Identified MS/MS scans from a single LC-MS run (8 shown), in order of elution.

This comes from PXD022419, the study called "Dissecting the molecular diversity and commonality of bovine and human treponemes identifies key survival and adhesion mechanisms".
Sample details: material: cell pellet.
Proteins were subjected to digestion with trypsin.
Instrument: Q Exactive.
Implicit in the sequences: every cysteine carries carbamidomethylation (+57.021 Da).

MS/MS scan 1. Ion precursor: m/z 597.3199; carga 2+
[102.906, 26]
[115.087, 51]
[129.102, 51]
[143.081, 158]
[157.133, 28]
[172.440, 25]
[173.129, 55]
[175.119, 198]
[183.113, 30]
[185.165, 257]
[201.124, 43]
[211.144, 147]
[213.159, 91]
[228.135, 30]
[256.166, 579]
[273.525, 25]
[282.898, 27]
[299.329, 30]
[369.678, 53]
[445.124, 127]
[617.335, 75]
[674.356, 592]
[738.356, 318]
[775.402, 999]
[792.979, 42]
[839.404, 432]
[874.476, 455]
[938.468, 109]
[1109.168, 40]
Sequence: AAIVTGGSSM(ox)KR
Match probability: 90%
Precursor mass error: +1.5 ppm | Bonds covered: 5 of 11 | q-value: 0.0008 | Stretches of unproven order: G6-K11
Peak annotations: a2 115.087, b2 143.081, y1 175.119, b3 256.166, y7^2 369.678, y6-64 617.335, y7-64 674.356, y7 738.356, y8-64 775.402, y8 839.404, y9-64 874.476, y9 938.468

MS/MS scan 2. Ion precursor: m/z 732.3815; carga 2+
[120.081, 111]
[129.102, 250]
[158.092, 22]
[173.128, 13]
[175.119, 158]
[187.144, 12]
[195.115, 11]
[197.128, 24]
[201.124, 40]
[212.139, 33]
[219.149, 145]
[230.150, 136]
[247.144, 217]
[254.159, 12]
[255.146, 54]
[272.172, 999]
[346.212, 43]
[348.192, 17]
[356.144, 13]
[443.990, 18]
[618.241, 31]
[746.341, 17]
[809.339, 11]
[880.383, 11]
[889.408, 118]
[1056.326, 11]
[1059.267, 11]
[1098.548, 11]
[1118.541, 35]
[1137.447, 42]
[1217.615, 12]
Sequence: VFVTKPEEFDPR
Match probability: 90%
Precursor mass error: +1.9 ppm | Bonds covered: 5 of 11 | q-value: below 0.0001 | Stretches of unproven order: V1-F2, T4-K5, P6-D10
Peak annotations: imm. F 120.081, y1-17 158.092, int. VT-28 173.128, y1 175.119, int. VT 201.124, int. TK-18 212.139, a2 219.149, int. TK 230.150, b2 247.144, y2-18 254.159, y2-17 255.146, y2 272.172, b3 346.212, int. FVT 348.192, int. PEE 356.144, int. PEEFD 618.241, y7 889.408, y9 1118.541, y10 1217.615

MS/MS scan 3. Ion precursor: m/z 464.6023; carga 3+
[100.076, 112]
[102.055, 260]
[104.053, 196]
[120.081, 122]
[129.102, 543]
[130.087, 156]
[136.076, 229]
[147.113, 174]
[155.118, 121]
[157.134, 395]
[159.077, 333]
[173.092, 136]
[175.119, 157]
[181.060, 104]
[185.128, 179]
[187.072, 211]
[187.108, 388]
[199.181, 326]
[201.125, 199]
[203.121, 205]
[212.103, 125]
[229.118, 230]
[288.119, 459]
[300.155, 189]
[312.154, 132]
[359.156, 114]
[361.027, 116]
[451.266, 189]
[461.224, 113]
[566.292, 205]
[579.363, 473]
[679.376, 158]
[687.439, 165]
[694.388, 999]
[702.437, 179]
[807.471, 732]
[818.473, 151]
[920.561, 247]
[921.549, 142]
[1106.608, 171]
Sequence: IATGEIIDYLRK
Match probability: 99%
Precursor mass error: +2.2 ppm | Bonds covered: 7 of 11 | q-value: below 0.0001 | Stretches of unproven order: I1-A2, G4-E5, Y9-R11
Peak annotations: imm. E 102.055, y1-18 129.102, y1-17 130.087, imm. Y 136.076, y1 147.113, a2 157.134, b2 185.128, int. TGE 288.119, int. GEI 300.155, int. ATGE 359.156, y4 579.363, y5 694.388, y6 807.471, y7 920.561, y9 1106.608

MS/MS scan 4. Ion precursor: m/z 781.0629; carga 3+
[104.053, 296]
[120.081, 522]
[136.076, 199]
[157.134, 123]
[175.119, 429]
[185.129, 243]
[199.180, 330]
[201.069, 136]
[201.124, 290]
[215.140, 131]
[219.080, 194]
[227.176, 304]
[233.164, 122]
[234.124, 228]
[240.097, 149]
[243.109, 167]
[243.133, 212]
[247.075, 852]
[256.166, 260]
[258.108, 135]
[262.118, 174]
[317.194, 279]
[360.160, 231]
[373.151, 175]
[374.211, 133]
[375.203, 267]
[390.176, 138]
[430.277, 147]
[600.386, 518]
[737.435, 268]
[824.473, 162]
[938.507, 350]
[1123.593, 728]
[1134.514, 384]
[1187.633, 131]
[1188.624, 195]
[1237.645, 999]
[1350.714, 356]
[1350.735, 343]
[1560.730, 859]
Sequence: MDLEQNFIINGQNSHGLIAAR
Match probability: 99%
Precursor mass error: +1.0 ppm | Bonds covered: 12 of 20 | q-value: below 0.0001 | Stretches of unproven order: M1-D2, E4-I8, G11-Q12, G16-L17
Peak annotations: imm. M 104.053, imm. F 120.081, int. IA-28 157.134, y1 175.119, int. IA 185.129, int. II-28 199.180, int. LE-28 215.140, a2 219.080, int. II 227.176, int. NF-28 234.124, int. EQ-18 240.097, int. QN 243.109, int. LE 243.133, b2 247.075, int. IAA 256.166, int. EQ 258.108, int. NF 262.118, y3 317.194, b3 360.160, int. NFI 375.203, int. QNF 390.176, y4 430.277, y6 600.386, y7 737.435, y8 824.473, y9 938.507, y11 1123.593, y12 1237.645, y13 1350.714

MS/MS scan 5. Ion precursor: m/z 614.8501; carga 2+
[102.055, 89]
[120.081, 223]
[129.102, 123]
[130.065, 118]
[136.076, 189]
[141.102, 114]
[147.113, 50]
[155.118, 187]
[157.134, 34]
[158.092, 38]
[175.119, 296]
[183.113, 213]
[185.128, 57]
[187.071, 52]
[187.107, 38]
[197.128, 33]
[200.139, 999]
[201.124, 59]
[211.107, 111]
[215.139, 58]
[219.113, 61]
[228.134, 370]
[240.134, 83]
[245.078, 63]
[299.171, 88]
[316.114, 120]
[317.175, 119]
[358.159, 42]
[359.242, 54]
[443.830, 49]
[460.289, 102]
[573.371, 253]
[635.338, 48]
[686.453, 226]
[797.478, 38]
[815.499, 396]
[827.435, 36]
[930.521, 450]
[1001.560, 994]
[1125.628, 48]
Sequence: NLADEIITLAR
Match probability: 99%
Precursor mass error: +2.7 ppm | Bonds covered: 8 of 10 | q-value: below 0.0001 | Stretches of unproven order: N1-L2, L9-A10
Peak annotations: imm. E 102.055, int. LA-28 157.134, y1-17 158.092, y1 175.119, int. LA 185.128, int. AD 187.071, int. IT-18 197.128, a2 200.139, b2-17 211.107, int. IT 215.139, b2 228.134, int. DE 245.078, b3 299.171, int. ADE 316.114, int. DEI 358.159, y3 359.242, y4 460.289, y5 573.371, y6 686.453, y7-18 797.478, y7 815.499, y8 930.521, y9 1001.560

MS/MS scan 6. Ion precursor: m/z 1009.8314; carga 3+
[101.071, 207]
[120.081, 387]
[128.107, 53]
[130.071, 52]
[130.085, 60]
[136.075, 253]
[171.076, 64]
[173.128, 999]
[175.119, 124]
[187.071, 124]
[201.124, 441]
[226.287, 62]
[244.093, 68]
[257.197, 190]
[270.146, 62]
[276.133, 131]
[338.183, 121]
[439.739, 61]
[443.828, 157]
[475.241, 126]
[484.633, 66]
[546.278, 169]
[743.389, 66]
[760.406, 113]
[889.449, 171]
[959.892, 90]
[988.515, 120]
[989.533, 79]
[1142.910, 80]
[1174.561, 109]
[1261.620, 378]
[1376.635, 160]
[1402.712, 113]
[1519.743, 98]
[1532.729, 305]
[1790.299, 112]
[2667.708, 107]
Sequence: TVSTGYGEGLFQAALGVDSGEVETIAHYR
Match probability: 90%
Precursor mass error: +3.4 ppm | Bonds covered: 11 of 28 | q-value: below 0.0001 | Stretches of unproven order: T1-V2, S3-L15, G16-V17, S19-E21, T24-I25
Peak annotations: imm. Q 101.071, imm. F 120.081, imm. Y 136.075, a2 173.128, y1 175.119, int. GE 187.071, b2 201.124, int. GEG 244.093, b3-18 270.146, int. FQ 276.133, y2 338.183, y3 475.241, y4 546.278, y6-17 743.389, y6 760.406, y7 889.449, y8 988.515, y11 1261.620, y12 1376.635, y14 1532.729

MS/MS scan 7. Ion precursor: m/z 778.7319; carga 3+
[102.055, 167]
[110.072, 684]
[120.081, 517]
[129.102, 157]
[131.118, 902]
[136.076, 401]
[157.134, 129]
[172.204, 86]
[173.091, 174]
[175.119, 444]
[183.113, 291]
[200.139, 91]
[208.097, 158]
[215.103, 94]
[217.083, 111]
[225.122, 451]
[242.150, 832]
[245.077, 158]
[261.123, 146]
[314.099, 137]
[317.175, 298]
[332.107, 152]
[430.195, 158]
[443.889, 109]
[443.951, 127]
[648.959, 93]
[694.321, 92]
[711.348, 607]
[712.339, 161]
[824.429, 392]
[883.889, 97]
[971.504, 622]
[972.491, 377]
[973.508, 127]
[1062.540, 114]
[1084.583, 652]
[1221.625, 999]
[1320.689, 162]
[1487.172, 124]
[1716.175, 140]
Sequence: IQVDESLNDVHLFLPYFER
Match probability: 90%
Precursor mass error: +2.0 ppm | Bonds covered: 6 of 18 | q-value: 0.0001 | Stretches of unproven order: I1-Q2, V3-H11, P15-E18
Peak annotations: imm. E 102.055, imm. H 110.072, imm. F 120.081, imm. Y 136.076, y1 175.119, int. VD 215.103, int. ES 217.083, b2-17 225.122, b2 242.150, int. DE 245.077, int. PY 261.123, int. DES-18 314.099, int. DES 332.107, int. SLND 430.195, y5-17 694.321, y5 711.348, y6 824.429, y7 971.504, y8 1084.583

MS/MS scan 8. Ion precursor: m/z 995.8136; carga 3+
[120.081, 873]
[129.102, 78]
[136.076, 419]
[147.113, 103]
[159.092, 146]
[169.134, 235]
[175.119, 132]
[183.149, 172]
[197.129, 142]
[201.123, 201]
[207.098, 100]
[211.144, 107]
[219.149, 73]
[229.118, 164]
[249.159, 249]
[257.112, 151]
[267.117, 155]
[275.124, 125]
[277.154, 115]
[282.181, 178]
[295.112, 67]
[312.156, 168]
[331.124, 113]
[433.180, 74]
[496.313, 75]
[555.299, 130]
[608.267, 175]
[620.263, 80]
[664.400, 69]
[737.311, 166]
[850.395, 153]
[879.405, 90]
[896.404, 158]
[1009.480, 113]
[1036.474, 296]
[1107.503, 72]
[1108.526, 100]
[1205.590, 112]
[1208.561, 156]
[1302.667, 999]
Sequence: VEPVDTTAAGDSFIGAFVTAWLETNDMK
Match probability: 90%
Precursor mass error: +2.5 ppm | Bonds covered: 8 of 27 | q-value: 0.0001 | Stretches of unproven order: V1-E2, P3-V18, T24-M27
Peak annotations: imm. F 120.081, y1-18 129.102, y1 147.113, imm. W 159.092, a2 201.123, b2 229.118, int. PVD 312.156, int. TND 331.124, y5 608.267, y6 737.311, y7 850.395, y8 1036.474, y9 1107.503, y10 1208.561